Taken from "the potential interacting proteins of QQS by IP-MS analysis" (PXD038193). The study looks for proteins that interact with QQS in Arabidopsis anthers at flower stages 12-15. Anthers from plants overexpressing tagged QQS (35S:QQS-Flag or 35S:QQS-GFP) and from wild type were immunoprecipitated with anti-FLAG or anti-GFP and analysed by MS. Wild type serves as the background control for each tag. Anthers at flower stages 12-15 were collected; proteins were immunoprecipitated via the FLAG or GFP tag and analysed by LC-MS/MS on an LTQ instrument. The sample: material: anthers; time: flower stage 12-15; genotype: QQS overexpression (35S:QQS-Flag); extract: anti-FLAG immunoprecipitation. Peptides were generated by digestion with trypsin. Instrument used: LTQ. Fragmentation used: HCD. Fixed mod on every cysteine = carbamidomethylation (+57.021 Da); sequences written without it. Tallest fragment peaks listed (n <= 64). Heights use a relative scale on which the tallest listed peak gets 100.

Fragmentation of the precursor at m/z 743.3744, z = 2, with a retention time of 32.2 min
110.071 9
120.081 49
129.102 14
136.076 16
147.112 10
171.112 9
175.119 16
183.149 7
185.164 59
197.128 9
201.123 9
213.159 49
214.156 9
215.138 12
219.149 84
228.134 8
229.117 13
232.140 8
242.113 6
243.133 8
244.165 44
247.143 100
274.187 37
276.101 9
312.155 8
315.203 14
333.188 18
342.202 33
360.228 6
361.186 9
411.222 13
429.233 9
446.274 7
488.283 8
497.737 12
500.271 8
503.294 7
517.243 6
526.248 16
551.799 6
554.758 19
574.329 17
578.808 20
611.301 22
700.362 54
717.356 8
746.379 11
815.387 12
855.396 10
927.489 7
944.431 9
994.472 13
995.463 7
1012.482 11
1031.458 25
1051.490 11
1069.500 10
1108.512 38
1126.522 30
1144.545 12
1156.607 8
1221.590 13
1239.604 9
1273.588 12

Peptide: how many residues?
Number of residues: 13.

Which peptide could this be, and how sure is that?
LVELSEDPDVDVR (confidence 0.99)

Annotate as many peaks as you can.
175.119 is y1 | 185.164 is a2 | 213.159 is b2 | 274.187 is y2 | 312.155 is internal PDV | 342.202 is b3 | 429.233 is internal VELS | 488.283 is y4 | 526.248 is internal PDVDV | 700.362 is y6 | 815.387 is y7 | 944.431 is y8 | 1031.458 is y9 | 1144.545 is y10 | 1273.588 is y11

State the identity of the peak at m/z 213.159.
m/z 213.159 is due to b2, that is, the first 2 residues (LV), charge 1+.

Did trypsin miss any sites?
Zero.

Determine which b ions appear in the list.
b2 and b3.

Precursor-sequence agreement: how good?
The theoretical m/z is 743.3752, which gives an error of -1.1 ppm.